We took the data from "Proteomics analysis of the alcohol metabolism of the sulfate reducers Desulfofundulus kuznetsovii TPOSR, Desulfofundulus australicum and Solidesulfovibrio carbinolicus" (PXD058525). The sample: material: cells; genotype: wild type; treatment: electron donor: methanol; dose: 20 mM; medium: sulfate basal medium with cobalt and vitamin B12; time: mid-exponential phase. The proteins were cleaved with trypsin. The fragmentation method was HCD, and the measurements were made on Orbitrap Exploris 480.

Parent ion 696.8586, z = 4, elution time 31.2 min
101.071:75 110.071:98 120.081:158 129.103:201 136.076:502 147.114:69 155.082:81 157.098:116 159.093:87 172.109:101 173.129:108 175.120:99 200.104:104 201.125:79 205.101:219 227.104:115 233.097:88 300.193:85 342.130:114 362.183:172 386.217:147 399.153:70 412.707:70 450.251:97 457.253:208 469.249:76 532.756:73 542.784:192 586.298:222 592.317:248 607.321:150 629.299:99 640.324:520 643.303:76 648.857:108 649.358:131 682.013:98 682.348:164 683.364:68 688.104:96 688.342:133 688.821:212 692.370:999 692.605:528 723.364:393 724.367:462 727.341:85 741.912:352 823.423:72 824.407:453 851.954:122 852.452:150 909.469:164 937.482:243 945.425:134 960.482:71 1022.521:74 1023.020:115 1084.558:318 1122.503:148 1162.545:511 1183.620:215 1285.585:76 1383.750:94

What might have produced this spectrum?
QAVQKGEPEDGYVSIVFLTHEAPNR, 99%

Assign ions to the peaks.
692.370 [y12^2+], 692.605 [p-NH3^4+], 136.076 [imm(Y)], 724.367 [b7-NH3], 824.407 [y7], 723.364 [y6], 741.912 [y13^2+], 1084.558 [y9], 592.317 [y10^2+], 937.482 [y8], 586.298 [y5], 1183.620 [y10], 457.253 [y4], 542.784 [y9^2+], 362.183 [y6^2+], 682.348 [y18^3+ M+1], 909.469 [y16^2+], 120.081 [imm(F)], 852.452 [y15^2+ M+1], 1122.503 [b11-NH3], 386.217 [y3], 649.358 [y11^2+ M+1], 851.954 [y15^2+], 1023.020 [b19-NH3^2+], 227.104 [EP internal], 342.130 [PED internal], 173.129 [SI-CO internal], 648.857 [y11^2+], 200.104 [b2], 172.109 [a2], 175.120 [y1], 682.013 [y18^3+], 110.071 [imm(H)], 1383.750 [y12], 300.193 [VSI internal], 201.125 [SI internal], 469.249 [y8^2+], 1285.585 [b12-NH3], 101.071 [a1], 1022.521 [y18^2+], 532.756 [b10-H2O^2+], 399.153 [PEDG internal], 412.707 [y7^2+], 683.364 [y12-H2O^2+]

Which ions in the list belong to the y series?
y1, y3, y4, y5, y6, y7, y8, y9, y10, y11, y12, y13, y15, y16 and y18.

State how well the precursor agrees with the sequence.
The calculated value is m/z 696.8542, and the resulting error is +6.3 ppm.